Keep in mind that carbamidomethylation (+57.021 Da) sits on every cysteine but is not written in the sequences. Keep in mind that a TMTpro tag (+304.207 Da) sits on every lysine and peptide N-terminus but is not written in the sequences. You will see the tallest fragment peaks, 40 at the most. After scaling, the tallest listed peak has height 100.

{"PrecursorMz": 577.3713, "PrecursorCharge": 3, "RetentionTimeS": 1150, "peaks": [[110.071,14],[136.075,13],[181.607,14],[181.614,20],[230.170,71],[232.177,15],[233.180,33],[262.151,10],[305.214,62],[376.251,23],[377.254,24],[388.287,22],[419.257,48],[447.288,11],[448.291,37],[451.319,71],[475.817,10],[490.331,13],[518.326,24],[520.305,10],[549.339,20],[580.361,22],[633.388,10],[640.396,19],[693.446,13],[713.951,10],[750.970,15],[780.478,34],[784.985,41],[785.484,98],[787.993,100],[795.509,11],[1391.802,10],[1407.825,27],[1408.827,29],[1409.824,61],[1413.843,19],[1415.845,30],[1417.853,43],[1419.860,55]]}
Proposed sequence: NVKSLEK [almost certain]
Formula: C59[13C]21H139N13[15N]6O21 | Theoretical neutral mass: 1729.0920 Da | Mass error: +0.1 ppm | Intensity explained: 26% | Bond coverage: 6 of 6 | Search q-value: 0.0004 | Source protein: Small ribosomal subunit protein uS10 (RPS20, P60866) | Species: Homo sapiens | Observed mass: 1729.092 Da
Annotated peaks:
305.214 → whole tag
419.257 → b1
451.319 → y1
475.817 → b3++
490.331 → a2
518.326 → b2
580.361 → y2
640.396 → b6++
693.446 → y3
780.478 → y4

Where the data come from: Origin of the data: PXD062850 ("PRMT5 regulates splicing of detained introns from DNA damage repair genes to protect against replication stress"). Organism: Homo sapiens. Recorded for this sample: material: Merkel cell carcinoma cells. Proteins were digested with trypsin. Instrument: Orbitrap Eclipse, HCD.